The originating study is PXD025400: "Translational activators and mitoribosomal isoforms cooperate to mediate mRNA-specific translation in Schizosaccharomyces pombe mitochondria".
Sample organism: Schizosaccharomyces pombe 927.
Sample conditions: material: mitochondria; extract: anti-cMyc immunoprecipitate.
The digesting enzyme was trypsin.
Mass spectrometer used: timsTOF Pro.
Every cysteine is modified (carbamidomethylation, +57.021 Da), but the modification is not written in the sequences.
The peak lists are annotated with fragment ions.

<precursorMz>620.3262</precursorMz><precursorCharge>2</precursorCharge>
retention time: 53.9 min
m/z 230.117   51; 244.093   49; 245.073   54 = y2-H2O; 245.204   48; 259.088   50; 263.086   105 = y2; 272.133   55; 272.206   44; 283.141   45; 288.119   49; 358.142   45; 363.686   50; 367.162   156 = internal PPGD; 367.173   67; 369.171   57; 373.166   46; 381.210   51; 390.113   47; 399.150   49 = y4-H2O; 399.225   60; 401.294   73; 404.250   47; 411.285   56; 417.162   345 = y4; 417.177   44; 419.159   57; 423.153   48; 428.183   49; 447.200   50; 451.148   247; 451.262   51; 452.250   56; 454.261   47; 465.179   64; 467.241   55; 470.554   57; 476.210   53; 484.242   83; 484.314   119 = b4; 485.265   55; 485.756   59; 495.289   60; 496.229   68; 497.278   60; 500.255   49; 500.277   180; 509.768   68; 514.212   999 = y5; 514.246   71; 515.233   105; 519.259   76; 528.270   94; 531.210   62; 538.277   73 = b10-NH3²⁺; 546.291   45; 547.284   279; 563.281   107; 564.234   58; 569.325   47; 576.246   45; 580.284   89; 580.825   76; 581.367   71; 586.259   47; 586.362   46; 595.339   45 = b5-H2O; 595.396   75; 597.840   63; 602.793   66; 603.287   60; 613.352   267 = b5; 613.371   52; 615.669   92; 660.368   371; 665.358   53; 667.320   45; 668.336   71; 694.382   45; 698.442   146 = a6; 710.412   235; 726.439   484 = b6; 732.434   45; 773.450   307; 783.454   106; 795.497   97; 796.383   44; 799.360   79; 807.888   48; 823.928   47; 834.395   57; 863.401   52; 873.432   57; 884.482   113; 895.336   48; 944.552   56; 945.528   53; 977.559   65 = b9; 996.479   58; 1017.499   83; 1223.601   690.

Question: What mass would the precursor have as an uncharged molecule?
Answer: Taking the proton mass 1.00728 off the m/z and then multiplying by 2 gives 1238.638 Da.

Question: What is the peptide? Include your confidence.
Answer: ILKEEIPPGDE (secure, 99%)

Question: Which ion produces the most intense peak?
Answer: Peak at m/z 514.212, assigned y5: the last 5 residues (PPGDE), charge 1+.

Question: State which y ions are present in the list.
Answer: y2, y4 and y5.

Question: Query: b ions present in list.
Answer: b4, b5, b6 and b9.

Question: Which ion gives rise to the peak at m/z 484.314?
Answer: The peak at m/z 484.314 comes from b4, that is, the first 4 residues (ILKE), charge 1+.